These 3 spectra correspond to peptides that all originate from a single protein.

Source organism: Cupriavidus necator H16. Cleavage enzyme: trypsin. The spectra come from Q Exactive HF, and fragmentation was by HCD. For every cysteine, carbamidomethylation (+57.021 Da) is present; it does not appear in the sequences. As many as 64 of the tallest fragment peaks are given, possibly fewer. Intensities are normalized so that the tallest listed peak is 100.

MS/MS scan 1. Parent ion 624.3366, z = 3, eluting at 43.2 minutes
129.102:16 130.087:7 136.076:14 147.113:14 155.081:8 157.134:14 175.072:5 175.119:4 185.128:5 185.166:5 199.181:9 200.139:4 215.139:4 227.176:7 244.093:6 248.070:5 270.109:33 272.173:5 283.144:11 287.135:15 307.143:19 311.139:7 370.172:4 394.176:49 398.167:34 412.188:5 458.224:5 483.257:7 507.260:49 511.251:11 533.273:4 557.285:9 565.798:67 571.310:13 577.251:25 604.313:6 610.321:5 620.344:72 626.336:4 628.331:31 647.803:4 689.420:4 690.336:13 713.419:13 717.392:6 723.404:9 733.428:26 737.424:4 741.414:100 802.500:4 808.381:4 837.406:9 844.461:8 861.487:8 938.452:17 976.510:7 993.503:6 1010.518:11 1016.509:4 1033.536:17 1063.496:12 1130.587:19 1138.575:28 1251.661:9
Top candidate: KAEEIGLPGDQIILSCK (0.99)
Assigned peaks: {"129.102": "y1-H2O", "130.087": "y1-NH3", "147.113": "y1", "155.081": "int PG", "199.181": "int II-CO", "200.139": "b2", "227.176": "int II", "244.093": "int DQ", "248.070": "int SC", "270.109": "int PGD", "307.143": "y2", "394.176": "y3", "398.167": "int PGDQ", "458.224": "b4", "507.260": "y4", "511.251": "int PGDQI", "557.285": "y10-NH3^2", "565.798": "y10^2", "571.310": "b5", "610.321": "b6-H2O", "620.344": "y5", "626.336": "b12^2", "628.331": "b6", "713.419": "a7", "723.404": "b7-H2O", "733.428": "y6", "741.414": "b7", "844.461": "y7-NH3", "861.487": "y7", "976.510": "y8", "1010.518": "b10", "1016.509": "y9-NH3", "1033.536": "y9", "1130.587": "y10", "1138.575": "b11", "1251.661": "b12"}

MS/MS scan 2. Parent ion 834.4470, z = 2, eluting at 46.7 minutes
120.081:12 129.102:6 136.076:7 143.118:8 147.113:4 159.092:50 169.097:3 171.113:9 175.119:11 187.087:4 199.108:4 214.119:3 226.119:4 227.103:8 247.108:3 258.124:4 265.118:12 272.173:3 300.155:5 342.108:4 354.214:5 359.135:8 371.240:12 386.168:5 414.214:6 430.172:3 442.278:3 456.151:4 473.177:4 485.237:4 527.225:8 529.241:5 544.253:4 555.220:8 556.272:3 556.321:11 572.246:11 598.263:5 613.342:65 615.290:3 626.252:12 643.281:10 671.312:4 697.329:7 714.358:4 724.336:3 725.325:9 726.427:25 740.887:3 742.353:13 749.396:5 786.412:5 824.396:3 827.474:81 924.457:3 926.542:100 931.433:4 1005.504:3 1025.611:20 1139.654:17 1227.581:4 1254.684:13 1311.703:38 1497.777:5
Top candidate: VAWGDNVVTIGGGAPVR (0.99)
Assigned peaks: {"143.118": "a2", "159.092": "imm. W", "169.097": "int AP", "171.113": "b2", "175.119": "y1", "214.119": "int NV", "226.119": "int GAP", "258.124": "int AW", "354.214": "y3-NH3", "359.135": "int WGD", "371.240": "y3", "386.168": "int GDNV", "414.214": "b4", "430.172": "int AWGD", "442.278": "y4", "473.177": "int WGDN", "529.241": "b5", "556.321": "y6", "613.342": "y7", "615.290": "a6", "626.252": "b6-NH3", "643.281": "b6", "714.358": "a7", "724.336": "b7-H2O", "725.325": "b7-NH3", "726.427": "y8", "740.887": "y15-NH3^2", "742.353": "b7", "749.396": "y15^2", "824.396": "b8-NH3", "827.474": "y9", "924.457": "b9-H2O", "926.542": "y10", "1025.611": "y11", "1139.654": "y12", "1254.684": "y13", "1311.703": "y14", "1497.777": "y15"}

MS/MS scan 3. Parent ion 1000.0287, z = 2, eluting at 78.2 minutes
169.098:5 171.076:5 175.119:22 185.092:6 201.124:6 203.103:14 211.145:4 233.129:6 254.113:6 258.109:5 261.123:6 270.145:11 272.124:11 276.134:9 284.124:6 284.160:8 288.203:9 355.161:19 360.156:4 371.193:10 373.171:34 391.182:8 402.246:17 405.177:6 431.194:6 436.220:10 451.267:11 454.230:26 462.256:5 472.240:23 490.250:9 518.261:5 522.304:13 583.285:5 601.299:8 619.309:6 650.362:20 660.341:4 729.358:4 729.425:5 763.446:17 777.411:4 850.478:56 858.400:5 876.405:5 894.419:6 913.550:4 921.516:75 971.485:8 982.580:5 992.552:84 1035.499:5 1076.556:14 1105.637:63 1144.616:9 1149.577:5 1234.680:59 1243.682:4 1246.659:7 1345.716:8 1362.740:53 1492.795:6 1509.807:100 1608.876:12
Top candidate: TTSTVFQELAASIQAYLR (0.99)
Assigned peaks: {"175.119": "y1", "185.092": "b2-H2O", "201.124": "int TV", "203.103": "b2", "258.109": "int QE", "272.124": "b3-H2O", "276.134": "int FQ", "288.203": "y2", "371.193": "int QEL", "373.171": "b4-H2O", "391.182": "b4", "405.177": "int FQE", "451.267": "y3", "462.256": "a5", "472.240": "b5-H2O", "490.250": "b5", "518.261": "int FQEL", "522.304": "y4", "619.309": "b6-H2O", "650.362": "y5", "763.446": "y6", "850.478": "y7", "876.405": "b8-H2O", "894.419": "b8", "921.516": "y8", "992.552": "y9", "1105.637": "y10", "1149.577": "b11", "1234.680": "y11", "1345.716": "y12-NH3", "1362.740": "y12", "1509.807": "y13", "1608.876": "y14"}

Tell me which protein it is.
4-hydroxy-3-methylbut-2-en-1-yl diphosphate synthase (flavodoxin) (ispG, Q0K962).

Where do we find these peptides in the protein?
VAWGDNVVTIGGGAPVR (24-40), KAEEIGLPGDQIILSCK (203-219), TTSTVFQELAASIQAYLR (318-335).

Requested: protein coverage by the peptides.
12%, that is 52 of 430 residues.